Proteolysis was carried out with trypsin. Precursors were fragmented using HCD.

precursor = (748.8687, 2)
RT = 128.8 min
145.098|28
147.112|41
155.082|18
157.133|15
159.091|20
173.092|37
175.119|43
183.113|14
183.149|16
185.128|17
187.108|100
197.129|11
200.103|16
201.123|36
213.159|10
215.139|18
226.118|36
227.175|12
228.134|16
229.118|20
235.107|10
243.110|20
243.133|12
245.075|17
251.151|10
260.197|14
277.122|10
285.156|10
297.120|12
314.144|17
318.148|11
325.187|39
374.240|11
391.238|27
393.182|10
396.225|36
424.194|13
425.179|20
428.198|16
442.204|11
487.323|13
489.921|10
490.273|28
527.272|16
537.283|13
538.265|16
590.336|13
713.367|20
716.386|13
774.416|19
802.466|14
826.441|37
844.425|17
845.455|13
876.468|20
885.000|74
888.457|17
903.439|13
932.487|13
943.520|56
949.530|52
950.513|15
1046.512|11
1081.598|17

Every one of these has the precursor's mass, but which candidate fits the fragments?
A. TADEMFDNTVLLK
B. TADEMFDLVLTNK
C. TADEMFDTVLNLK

Answer: C

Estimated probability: 0.99
Peaks accounted for: 949.530 (y8); 147.112 (y1); 173.092 (b2); 145.098 (a2); 155.082 (b2-H2O); 260.197 (y2); 802.466 (y7); 487.323 (y4); 374.240 (y3)